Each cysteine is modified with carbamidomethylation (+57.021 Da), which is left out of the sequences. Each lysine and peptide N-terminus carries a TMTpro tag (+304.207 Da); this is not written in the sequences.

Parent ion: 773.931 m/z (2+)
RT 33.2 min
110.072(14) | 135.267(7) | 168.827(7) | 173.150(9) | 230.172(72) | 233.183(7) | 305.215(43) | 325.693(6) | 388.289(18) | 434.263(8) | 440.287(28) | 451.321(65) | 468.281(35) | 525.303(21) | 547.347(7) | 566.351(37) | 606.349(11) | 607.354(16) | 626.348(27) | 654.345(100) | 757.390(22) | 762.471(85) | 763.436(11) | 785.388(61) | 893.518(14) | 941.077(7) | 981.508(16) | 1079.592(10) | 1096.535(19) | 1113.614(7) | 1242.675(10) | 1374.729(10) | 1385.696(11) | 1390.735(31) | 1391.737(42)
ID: YGEMPVDK
Estimated confidence: near certain
Molecular formula: C57[13C]14H113N11[15N]4O20S | Monoisotopic mass: 1545.8358 Da | Bonds covered: 6 of 7 | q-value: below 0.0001 | Source protein: Scaffold protein ILK (Ilk, O55222) | Organism: Mus musculus
Ions assigned: 654.345 [b3] | 762.471 [y4] | 451.321 [y1] | 785.388 [b4] | 305.215 [intact tag] | 566.351 [y2] | 468.281 [b1] | 440.287 [a1] | 626.348 [a3] | 757.390 [a4] | 525.303 [b2] | 1096.535 [b7] | 981.508 [b6] | 893.518 [y5] | 1079.592 [y7]

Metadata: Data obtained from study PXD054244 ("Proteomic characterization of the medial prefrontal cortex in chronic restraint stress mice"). The sample comes from Mus musculus. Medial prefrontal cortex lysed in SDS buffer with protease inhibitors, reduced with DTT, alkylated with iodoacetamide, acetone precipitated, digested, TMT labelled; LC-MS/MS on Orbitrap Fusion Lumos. Conditions of this sample: material: medial prefrontal cortex. Enzymatic digestion was performed using trypsin. Which instrument? Orbitrap Fusion Lumos.